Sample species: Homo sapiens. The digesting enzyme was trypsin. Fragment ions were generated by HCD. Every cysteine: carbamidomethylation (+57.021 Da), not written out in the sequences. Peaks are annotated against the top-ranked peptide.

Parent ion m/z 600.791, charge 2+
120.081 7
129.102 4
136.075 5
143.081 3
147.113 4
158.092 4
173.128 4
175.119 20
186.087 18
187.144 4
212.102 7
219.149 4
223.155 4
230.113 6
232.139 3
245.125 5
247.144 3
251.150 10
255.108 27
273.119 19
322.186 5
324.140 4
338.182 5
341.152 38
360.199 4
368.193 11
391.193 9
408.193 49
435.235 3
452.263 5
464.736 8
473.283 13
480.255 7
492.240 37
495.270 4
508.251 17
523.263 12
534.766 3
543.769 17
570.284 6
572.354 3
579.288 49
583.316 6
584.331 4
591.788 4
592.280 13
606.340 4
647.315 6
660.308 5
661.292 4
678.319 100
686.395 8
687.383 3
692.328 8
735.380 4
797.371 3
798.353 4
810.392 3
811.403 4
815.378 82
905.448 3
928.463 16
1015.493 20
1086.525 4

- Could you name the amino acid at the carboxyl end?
  Arginine [R].

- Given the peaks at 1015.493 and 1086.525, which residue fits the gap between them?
  Taking the difference yields 71.032, in agreement with alanine (A), residue mass 71.037.

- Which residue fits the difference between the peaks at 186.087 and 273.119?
  The gap comes to 87.032. The residue that fits is serine (S), residue mass 87.032.

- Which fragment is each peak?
  a2 at 158.09, y1 at 175.12, b2 at 186.09, LH-CO internal at 223.16, a3 at 245.13, LH internal at 251.15, b3-H2O at 255.11, b3 at 273.12, SLH internal at 338.18, b4-H2O at 368.19, y3 at 391.19, y6++ at 408.19, y7++ at 464.74, y4 at 492.24, a5 at 495.27, y8++ at 508.25, b5 at 523.26, y9-H2O++ at 534.77, y9++ at 543.77, prec-H2O++ at 591.79, prec-NH3++ at 592.28, y5-H2O at 660.31, y5-NH3 at 661.29, y5 at 678.32, y6-H2O at 797.37, y6-NH3 at 798.35, b7 at 810.39, y6 at 815.38, y7 at 928.46, y8 at 1015.49, y9 at 1086.53

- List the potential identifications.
  [Carbamyl]-AASLHWTSER 99%

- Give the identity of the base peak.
  For m/z 678.319, the assignment is y5: the last 5 residues (WTSER), charge 1+.

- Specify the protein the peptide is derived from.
  Succinate dehydrogenase [ubiquinone] cytochrome b small subunit, mitochondrial (SDHD, O14521), residues 61 to 70.

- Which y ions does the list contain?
  y1, y3, y4, y5, y6, y7, y8 and y9.